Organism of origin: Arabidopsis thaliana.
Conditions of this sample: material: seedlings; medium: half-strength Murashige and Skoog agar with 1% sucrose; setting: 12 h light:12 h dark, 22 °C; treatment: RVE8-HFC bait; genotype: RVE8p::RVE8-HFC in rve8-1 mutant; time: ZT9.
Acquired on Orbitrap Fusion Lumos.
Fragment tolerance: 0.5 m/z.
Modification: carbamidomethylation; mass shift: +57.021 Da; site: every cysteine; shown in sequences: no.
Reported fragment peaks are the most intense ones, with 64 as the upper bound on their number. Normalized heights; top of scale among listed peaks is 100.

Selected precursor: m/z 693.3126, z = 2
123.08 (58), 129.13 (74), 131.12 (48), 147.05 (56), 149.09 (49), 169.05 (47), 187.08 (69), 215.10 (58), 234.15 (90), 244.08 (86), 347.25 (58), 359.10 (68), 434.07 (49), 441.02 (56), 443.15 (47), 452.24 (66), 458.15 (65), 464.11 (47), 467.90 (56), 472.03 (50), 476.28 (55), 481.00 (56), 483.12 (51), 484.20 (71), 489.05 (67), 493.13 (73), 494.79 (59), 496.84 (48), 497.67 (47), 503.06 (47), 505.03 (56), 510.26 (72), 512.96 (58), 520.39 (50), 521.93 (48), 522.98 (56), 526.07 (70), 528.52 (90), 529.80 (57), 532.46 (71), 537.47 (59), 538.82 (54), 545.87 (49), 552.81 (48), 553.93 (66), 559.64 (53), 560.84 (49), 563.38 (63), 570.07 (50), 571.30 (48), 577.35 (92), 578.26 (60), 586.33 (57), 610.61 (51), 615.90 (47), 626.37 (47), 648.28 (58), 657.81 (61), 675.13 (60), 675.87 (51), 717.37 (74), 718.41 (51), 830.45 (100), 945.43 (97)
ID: VDQDLS[Phospho]ATELSK
Posterior probability: 98%
Molecular formula: C54H93N14O26P | Calculated mass: 1384.6123 Da | Mass error: -1.2 ppm | Backbone bonds with an ion: 8 of 11 | Protein match: Protein LNK2 (LNK2, F4JCX9) | Position in protein: 95-106 | Taxon: Arabidopsis thaliana | Precursor neutral mass: 1384.611 Da
Fragment annotation:
m/z 129.13: y1-H2O
m/z 147.05: y1
m/z 187.08: a2
m/z 215.10: b2
m/z 234.15: y2
m/z 347.25: y3
m/z 458.15: b4
m/z 476.28: y4
m/z 577.35: y5
m/z 648.28: y6
m/z 717.37: y7-H3PO4
m/z 830.45: y8-H3PO4
m/z 945.43: y9-H3PO4